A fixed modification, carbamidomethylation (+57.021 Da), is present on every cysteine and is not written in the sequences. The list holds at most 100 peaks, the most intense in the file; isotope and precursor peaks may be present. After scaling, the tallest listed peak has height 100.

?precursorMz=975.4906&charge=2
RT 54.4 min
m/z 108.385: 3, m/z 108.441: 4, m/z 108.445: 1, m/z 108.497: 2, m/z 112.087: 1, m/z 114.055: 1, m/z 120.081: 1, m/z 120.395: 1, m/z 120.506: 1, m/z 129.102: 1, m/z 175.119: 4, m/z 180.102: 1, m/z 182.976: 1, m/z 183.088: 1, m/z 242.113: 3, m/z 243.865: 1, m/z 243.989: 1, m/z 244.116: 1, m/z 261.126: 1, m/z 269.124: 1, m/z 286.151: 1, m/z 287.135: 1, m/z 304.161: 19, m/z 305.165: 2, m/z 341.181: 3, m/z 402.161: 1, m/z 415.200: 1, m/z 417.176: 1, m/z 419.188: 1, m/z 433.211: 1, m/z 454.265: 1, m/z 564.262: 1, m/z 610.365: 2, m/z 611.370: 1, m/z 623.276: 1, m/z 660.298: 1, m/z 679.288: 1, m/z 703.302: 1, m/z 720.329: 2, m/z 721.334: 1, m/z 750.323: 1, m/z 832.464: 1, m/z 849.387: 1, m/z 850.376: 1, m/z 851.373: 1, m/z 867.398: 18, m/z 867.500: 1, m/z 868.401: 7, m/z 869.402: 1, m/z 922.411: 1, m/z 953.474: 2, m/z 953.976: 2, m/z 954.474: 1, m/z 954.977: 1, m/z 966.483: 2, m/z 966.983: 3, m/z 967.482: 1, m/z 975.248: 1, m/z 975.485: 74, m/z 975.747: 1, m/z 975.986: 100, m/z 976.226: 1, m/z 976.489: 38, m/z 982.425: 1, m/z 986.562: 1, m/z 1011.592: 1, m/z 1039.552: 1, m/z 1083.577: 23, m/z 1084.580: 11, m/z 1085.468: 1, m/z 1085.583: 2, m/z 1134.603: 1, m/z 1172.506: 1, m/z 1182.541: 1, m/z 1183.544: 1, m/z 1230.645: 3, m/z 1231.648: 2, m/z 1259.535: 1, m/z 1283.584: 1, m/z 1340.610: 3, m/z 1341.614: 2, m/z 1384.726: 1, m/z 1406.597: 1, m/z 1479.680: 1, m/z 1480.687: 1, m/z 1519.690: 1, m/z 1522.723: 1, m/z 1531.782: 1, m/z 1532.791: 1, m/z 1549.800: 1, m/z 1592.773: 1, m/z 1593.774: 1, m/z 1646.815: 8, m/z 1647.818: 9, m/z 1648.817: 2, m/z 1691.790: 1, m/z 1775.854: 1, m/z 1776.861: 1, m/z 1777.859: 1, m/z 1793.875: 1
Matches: {"(ac)-AQVLRGTVTDFPGFDER": "99%"}
Mods: acetylation on the N-terminus
Formula: C86H132N24O28
Precursor error: +1.2 ppm
Intensity explained: 91%
Protein match: Annexin A5 (ANXA5, P08758)
Protein positions: 2-18
Species: Homo sapiens
Marked peaks:
immonium R-NH3: 112.09
b_1: 114.06
immonium F: 120.08
y_1: 175.12
b_2: 242.11
y_2-H2O: 286.15
y_2-NH3: 287.14
y_2: 304.16
y_2 13C: 305.17
b_3: 341.18
y_3-NH3: 402.16
internal DFPG: 417.18
y_3: 419.19
b_4: 454.27
b_5: 610.37
b_5 13C: 611.37
y_5: 623.28
y_6-NH3: 703.30
y_6: 720.33
y_6 13C: 721.33
y_7-H2O: 849.39
y_7-NH3: 850.38
y_7: 867.40
b_8: 867.50
y_7 13C: 868.40
y_7 13C2: 869.40
p-H2O^2+: 966.48
p-NH3^2+: 966.98
p-NH3^2+ 13C: 967.48
p^2+: 975.49
p^2+ 13C: 975.99
p^2+ 13C2: 976.49
y_8: 982.43
b_10: 1083.58
b_10 13C: 1084.58
b_10 13C2: 1085.58
y_10: 1182.54
y_10 13C: 1183.54
b_11: 1230.65
b_11 13C: 1231.65
y_11: 1283.58
y_12: 1340.61
y_12 13C: 1341.61
b_13: 1384.73
y_13-NH3: 1479.68
y_13-NH3 13C: 1480.69
b_14: 1531.78
b_14 13C: 1532.79
y_14-NH3: 1592.77
y_14-NH3 13C: 1593.77
b_15: 1646.82
b_15 13C: 1647.82
b_15 13C2: 1648.82
b_16: 1775.85
b_16 13C: 1776.86
b_16 13C2: 1777.86

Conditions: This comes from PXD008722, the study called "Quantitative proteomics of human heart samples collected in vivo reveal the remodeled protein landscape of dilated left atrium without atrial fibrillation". Sample from Homo sapiens. Sample details: material: right atrium biopsy; clinical group: mitral valve regurgitation; fraction: 10. Protein digestion was performed with trypsin. Instrument and fragmentation method: Q Exactive, HCD.